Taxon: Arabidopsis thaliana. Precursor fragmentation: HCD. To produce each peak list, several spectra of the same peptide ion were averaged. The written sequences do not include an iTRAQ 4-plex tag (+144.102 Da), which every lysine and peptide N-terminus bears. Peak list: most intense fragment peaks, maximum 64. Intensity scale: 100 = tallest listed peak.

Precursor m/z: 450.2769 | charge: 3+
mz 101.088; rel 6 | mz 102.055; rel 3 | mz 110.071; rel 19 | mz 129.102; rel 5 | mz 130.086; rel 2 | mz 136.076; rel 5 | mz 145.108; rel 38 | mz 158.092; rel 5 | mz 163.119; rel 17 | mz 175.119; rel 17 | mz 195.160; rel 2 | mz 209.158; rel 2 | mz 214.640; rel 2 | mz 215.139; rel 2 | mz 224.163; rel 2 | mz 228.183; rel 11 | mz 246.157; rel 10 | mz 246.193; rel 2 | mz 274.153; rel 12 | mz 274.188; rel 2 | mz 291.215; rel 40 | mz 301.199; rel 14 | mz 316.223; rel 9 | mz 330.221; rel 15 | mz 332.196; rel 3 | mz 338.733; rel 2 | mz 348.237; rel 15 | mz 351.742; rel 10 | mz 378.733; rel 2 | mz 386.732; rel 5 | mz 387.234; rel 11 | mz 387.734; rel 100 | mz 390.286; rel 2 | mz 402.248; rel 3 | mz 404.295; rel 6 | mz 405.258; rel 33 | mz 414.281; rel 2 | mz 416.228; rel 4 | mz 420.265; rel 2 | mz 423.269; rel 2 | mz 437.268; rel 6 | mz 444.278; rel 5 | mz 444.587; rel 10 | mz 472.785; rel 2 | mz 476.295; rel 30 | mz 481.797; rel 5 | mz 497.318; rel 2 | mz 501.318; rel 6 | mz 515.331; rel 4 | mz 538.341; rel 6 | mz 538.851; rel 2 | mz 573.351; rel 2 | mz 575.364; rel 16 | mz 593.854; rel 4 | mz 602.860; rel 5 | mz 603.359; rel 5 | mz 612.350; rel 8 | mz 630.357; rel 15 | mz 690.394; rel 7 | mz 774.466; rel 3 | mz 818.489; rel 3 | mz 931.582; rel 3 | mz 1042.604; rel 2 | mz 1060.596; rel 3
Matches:
* ELKDVAGGK: near certain
Formula: C51[13C]9H105N14[15N]3O17 | Bonds covered: 8 of 8 | From protein: Probable mitochondrial-processing peptidase subunit alpha-1, mitochondrial (MPPalpha1, Q9ZU25) | Protein positions: 402-410 | Species: Arabidopsis thaliana
Marked peaks:
m/z 102.055: Imm-E
m/z 145.108: whole tag
m/z 246.157: a1
m/z 274.153: b1
m/z 274.188: y1-NH3
m/z 291.215: y1
m/z 330.221: b3^2+
m/z 348.237: y2
m/z 378.733: b4-H2O^2+
m/z 387.234: b2
m/z 387.734: b4^2+
m/z 405.258: y3
m/z 437.268: b5^2+
m/z 444.278: p-H2O^3+
m/z 472.785: b6^2+
m/z 476.295: y4
m/z 481.797: y7^2+
m/z 501.318: LKD internal
m/z 538.341: y8^2+
m/z 538.851: y8^2+ 13C
m/z 575.364: y5
m/z 690.394: y6
m/z 774.466: b4